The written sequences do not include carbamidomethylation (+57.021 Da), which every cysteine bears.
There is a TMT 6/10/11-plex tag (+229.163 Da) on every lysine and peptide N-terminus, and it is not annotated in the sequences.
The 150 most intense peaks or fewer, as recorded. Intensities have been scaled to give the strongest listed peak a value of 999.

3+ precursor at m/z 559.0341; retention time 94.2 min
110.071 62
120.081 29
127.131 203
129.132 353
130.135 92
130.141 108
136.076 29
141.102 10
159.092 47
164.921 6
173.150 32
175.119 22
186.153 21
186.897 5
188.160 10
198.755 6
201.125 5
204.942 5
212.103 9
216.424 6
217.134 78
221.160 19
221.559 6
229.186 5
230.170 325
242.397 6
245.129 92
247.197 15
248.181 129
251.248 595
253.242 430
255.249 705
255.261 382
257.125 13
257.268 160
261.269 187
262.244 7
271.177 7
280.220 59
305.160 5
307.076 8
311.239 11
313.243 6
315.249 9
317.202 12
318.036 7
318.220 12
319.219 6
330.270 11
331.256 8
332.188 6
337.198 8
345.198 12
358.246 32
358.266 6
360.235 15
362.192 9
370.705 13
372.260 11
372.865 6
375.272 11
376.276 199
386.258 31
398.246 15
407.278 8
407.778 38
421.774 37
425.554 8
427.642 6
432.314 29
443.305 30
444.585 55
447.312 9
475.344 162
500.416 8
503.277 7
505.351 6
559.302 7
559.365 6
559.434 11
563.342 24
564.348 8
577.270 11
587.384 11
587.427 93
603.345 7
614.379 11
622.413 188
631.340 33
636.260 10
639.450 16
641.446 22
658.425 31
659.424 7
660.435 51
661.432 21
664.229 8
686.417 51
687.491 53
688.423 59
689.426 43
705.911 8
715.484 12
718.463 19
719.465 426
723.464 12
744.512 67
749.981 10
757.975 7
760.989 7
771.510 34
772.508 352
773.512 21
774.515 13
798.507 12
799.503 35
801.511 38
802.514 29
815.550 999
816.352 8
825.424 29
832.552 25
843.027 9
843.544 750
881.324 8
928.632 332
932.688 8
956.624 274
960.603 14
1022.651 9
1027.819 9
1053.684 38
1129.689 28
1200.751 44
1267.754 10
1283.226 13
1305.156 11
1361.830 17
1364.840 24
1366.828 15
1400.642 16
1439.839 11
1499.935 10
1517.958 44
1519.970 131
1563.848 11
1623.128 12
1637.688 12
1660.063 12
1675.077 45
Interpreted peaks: 120.08 imm. F, 127.13 reporter ion, 129.13 reporter ion, 130.14 reporter ion, 130.14 reporter ion, 230.17 intact tag, 257.13 internal-QGA, 358.25 b2++, 358.27 y1-H2O, 360.24 y4++, 376.28 y1, 475.34 y2, 587.43 b1, 622.41 y3, 687.49 a2, 715.48 b2, 719.47 y4, 744.51 a3, 772.51 b3, 773.51 b3 13C, 774.52 b3 13C2, 815.55 a4, 832.55 y5, 843.54 b4, 928.63 a5, 956.62 b5, 960.60 y7, 1053.68 b6, 1200.75 b7, 1675.08 precursor
Top candidate: KQGAIPFVK
Posterior probability: 0.99
Elemental formula: C71[13C]12H138N15[15N]3O17; Calculated monoisotopic mass: 1674.0801 Da; Precursor mass error: +0.2 ppm; Backbone bonds with an ion: 8 of 8; From protein: Fatty-acid amide hydrolase 1 (A0A3Q2CBK4); Organism: Cyprinodon variegatus; Neutral mass: 1674.080 Da; Residues the ladder does not order: none

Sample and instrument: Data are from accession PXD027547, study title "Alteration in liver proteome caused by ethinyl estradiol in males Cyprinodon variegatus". The sample was sourced from Cyprinodon variegatus. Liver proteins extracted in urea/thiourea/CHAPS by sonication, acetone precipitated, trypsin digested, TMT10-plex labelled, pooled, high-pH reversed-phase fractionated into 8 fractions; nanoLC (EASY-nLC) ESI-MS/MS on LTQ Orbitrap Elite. Proteolysis was carried out with trypsin. Measurements were performed with LTQ Orbitrap Elite as the instrument.